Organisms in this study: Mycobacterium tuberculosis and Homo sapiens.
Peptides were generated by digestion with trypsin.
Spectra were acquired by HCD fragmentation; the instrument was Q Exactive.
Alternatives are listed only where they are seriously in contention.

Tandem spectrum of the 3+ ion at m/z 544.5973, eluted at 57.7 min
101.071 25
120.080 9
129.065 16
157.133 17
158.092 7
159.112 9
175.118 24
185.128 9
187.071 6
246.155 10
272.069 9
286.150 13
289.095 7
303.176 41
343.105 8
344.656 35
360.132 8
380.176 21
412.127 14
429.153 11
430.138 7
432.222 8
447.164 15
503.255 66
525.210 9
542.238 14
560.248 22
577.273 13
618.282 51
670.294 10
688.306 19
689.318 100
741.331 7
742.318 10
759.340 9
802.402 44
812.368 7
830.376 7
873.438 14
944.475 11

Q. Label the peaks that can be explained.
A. 175.118 y1, 303.176 y2, 432.222 y3, 503.255 y4, 618.282 y5, 689.318 y6, 802.402 y7, 873.438 y8, 944.475 y9, 289.095 b2, 360.132 b3, 447.164 b4, 560.248 b5, 688.306 b6, 759.340 b7, 830.376 b8, 158.092 y1-NH3, 286.150 y2-NH3, 272.069 b2-NH3, 343.105 b3-NH3, 429.153 b4-H2O, 430.138 b4-NH3, 542.238 b5-H2O, 670.294 b6-H2O, 741.331 b7-H2O, 742.318 b7-NH3, 812.368 b8-H2O, 101.071 a1, 157.133 int(AI-CO), 185.128 int(AI), 187.071 int(AD)

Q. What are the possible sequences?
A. QC[Carbamidomethyl]ASLQAAIADAEQR (99%)